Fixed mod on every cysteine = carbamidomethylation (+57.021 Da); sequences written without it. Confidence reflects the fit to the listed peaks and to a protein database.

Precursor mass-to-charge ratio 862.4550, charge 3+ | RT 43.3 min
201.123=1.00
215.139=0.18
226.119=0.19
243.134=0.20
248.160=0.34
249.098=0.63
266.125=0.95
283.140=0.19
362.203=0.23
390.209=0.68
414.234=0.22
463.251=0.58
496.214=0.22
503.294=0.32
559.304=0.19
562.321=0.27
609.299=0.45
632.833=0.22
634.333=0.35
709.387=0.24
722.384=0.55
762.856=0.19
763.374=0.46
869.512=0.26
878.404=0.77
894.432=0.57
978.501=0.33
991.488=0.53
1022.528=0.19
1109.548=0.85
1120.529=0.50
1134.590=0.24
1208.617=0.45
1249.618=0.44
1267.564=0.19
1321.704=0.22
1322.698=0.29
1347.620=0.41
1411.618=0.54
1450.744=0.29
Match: HQTELLGDKIQ(deam)LVGDDLFVTNTK (confident)
Mods: deamidation on Q11
Formula: C114H185N29O39
Mass error: +1.8 ppm
Cleavages seen: 16 of 22
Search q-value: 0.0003
Fragment matches:
m/z 201.123: int VT
m/z 215.139: int EL-CO
m/z 243.134: int EL
m/z 248.160: y2
m/z 249.098: b2-NH3
m/z 266.125: b2
m/z 362.203: y3
m/z 390.209: b7²⁺
m/z 414.234: int LGDK
m/z 463.251: y4
m/z 496.214: b4
m/z 559.304: b10-H2O²⁺
m/z 562.321: y5
m/z 609.299: b5
m/z 632.833: b11²⁺
m/z 709.387: y6
m/z 722.384: b6
m/z 894.432: b8
m/z 1022.528: b9
m/z 1109.548: y10
m/z 1208.617: y11
m/z 1321.704: y12
m/z 1322.698: y12 iso1
m/z 1450.744: y13

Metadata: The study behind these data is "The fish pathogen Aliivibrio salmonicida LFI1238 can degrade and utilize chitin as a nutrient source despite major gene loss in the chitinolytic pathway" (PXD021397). This one is from Aliivibrio salmonicida LFI1238. Recorded for this sample: strain: LFI1238; medium: minimal medium with 1% beta-chitin as sole carbon source; time: mid-exponential phase. Protein cleavage by trypsin. Precursors were fragmented using HCD; instrument: Q Exactive.